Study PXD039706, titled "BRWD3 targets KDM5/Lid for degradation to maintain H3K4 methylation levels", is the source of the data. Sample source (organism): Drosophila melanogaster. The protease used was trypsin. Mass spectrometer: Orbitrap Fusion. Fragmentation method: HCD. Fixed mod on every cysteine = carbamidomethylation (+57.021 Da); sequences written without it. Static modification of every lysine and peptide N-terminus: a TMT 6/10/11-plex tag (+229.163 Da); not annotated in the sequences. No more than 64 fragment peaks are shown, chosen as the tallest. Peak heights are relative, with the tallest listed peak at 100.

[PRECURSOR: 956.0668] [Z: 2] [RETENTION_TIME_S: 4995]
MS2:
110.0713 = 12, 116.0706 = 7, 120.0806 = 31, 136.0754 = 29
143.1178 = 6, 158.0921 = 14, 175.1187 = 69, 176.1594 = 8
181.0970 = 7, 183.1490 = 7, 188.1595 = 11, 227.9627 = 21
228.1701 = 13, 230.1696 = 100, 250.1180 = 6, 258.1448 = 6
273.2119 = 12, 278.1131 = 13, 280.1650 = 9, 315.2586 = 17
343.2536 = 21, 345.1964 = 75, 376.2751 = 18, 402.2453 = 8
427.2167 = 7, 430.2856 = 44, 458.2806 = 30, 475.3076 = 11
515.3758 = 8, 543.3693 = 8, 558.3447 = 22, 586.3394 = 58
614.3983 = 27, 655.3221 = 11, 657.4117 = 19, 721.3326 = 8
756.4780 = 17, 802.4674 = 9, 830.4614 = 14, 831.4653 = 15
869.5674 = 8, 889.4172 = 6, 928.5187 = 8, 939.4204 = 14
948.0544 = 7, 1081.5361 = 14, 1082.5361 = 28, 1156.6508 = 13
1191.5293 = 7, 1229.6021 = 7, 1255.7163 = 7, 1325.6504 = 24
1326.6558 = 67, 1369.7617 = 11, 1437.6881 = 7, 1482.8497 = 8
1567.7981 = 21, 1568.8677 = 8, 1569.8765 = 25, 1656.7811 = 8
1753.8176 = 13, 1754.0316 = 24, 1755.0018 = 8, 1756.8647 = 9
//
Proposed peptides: {"ISINVLNAQDIVVAGR": "confident, 99%"}
PTMs: only the fixed ones; Elemental formula: C81[13C]4H148N23[15N]O25; Calculated mass: 1910.1152 Da; Precursor error: +2.0 ppm; Observed mass: 1910.119 Da
Fragment assignments:
- 158.0921: y1-NH3
- 175.1187: y1
- 230.1696: whole tag
- 315.2586: a1
- 343.2536: b1
- 402.2453: y4
- 430.2856: b2
- 515.3758: a3
- 543.3693: b3
- 614.3983: y6
- 657.4117: b4
- 756.4780: b5
- 869.5674: b6
- 928.5187: y9
- 1568.8677: y15